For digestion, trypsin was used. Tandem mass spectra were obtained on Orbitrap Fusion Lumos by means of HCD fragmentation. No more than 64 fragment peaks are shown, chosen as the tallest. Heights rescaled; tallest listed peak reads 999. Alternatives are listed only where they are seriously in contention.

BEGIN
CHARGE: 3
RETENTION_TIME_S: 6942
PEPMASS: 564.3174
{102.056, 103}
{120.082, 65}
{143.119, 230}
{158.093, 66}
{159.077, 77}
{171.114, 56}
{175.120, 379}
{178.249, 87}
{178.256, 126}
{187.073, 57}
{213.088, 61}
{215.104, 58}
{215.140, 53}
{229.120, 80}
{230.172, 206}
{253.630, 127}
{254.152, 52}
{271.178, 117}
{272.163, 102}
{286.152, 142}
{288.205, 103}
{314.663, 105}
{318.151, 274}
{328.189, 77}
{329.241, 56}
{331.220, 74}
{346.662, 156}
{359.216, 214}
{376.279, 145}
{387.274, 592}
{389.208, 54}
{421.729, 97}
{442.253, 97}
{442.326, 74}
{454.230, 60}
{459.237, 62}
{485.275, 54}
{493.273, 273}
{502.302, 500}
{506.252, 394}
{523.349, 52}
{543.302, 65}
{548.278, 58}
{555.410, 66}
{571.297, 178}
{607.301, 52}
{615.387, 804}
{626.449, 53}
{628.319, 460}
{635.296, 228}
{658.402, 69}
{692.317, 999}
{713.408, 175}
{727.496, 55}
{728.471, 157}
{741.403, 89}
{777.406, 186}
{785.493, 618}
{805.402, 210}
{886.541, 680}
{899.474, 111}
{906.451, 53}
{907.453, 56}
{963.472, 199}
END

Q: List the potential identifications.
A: [TMT6plex]-EM[Oxidation]EGITGILDVLR [very high, 99%]

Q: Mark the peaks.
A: Imm-E at 102.056; int GI-CO at 143.119; y1-NH3 at 158.093; int TG at 159.077; int GI at 171.114; y1 at 175.120; int EG at 187.073; int DV at 215.104; int IT at 215.140; int LD at 229.120; intact tag at 230.172; int GIT-H2O at 254.152; y2-NH3 at 271.178; int GIT at 272.163; y2 at 288.205; int LDV at 328.189; a1 at 331.220; b1 at 359.216; y3 at 387.274; b2-CH4SO at 442.253; y4-NH3 at 485.275; y4 at 502.302; b2 at 506.252; b3-CH4SO at 571.297; a3 at 607.301; y5 at 615.387; b4-CH4SO at 628.319; b3 at 635.296; b4 at 692.317; y6 at 728.471; b5-CH4SO at 741.403; a5 at 777.406; y7 at 785.493; b5 at 805.402; y8 at 886.541; b7-CH4SO at 899.474; b6 at 906.451; b6 M+1 at 907.453; b7 at 963.472

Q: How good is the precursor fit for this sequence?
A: Error in ppm: +7.7 (calculated m/z 564.3131).

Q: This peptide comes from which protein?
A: Methyl-accepting chemotaxis sensory transducer (Dhaf_4636, B8FXN6), residues 243 to 255.

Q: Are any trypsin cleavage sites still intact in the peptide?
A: It has none.

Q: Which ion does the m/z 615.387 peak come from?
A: m/z 615.387: y5, the last 5 residues (LDVLR), charge 1+.